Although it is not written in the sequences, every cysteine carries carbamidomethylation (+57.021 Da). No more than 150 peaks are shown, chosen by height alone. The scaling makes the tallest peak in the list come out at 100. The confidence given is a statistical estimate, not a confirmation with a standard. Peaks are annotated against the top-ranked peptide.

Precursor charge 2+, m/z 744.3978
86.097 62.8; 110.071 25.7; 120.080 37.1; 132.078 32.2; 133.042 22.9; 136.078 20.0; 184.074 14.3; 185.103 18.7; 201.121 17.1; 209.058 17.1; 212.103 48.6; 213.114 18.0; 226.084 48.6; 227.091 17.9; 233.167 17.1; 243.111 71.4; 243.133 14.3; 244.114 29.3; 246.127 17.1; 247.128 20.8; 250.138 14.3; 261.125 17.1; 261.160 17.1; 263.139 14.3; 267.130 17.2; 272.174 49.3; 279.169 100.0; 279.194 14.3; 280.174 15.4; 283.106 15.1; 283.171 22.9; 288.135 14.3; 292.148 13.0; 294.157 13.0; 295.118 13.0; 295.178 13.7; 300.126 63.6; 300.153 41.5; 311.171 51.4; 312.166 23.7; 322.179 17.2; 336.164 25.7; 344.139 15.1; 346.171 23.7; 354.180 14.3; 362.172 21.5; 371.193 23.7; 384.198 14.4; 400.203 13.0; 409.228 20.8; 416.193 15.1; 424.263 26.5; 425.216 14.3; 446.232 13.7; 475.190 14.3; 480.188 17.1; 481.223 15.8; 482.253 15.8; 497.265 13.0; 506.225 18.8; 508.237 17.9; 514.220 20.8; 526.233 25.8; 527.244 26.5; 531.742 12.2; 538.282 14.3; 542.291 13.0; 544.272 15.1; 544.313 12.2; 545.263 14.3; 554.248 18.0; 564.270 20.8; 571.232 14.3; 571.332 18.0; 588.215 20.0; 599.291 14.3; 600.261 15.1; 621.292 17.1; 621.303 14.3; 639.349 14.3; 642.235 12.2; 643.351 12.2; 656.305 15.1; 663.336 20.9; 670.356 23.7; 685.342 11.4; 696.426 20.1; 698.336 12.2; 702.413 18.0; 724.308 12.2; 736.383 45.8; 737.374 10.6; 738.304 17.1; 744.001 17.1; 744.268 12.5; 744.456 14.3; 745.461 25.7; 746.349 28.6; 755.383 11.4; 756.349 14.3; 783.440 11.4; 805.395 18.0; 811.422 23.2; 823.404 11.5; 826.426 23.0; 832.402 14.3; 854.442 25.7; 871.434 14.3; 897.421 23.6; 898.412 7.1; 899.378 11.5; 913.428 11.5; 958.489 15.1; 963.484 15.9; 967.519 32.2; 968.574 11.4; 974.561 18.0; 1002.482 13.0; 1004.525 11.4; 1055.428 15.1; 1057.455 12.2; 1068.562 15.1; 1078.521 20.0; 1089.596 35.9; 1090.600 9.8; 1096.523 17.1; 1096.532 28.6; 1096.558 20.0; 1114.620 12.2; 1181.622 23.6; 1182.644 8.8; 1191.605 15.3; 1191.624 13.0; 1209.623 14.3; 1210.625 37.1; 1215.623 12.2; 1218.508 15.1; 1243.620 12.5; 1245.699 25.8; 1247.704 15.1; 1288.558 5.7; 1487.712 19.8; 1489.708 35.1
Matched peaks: none
Likeliest peptide: no peptide assigned
Precursor neutral mass: 1486.781 Da

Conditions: This sample is of Schistosoma haematobium origin. Recorded for this sample: run type: fraction series; strain: Egyptian strain; extract: OFFGEL fraction, trypsin digest; fraction: 8. Digest: trypsin. The instrument was TripleTOF 5600.